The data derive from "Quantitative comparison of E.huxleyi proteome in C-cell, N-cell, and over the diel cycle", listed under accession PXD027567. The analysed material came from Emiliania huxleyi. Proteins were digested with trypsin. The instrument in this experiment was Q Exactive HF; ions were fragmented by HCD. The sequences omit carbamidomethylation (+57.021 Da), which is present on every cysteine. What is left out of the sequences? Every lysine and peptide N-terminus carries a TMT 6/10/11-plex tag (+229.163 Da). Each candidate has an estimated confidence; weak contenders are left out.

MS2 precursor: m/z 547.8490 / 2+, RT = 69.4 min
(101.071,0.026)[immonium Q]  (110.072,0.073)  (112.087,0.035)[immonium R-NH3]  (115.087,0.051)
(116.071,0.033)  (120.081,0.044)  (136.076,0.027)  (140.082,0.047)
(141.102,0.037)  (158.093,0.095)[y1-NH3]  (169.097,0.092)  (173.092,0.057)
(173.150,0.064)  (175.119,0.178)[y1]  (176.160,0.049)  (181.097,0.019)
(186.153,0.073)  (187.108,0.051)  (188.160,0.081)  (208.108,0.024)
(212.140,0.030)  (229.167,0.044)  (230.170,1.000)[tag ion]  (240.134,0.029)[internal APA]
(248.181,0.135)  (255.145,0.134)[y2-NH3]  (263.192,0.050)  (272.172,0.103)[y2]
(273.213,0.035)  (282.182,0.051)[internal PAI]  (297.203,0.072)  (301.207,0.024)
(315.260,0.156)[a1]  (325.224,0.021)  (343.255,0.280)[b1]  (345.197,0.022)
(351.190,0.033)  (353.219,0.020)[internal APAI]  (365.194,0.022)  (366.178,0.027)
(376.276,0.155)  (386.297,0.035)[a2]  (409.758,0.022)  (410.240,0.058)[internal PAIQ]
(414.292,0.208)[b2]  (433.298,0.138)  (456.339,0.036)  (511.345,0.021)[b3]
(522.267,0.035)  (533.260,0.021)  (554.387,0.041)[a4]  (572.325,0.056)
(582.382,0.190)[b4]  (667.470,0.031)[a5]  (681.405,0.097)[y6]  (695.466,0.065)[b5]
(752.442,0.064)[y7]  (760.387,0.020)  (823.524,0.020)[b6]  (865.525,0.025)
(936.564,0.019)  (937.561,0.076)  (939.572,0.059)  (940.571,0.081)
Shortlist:
* LAPAIQPR (almost certain)
Mass error: +2.2 ppm
Share of listed intensity explained: 59%
Cleavages seen: 7 of 7
From protein: Photosystem I P700 chlorophyll a apoprotein A1 (psaA, Q4G3F6)
Taxon: Emiliania huxleyi
Precursor neutral mass: 1093.683 Da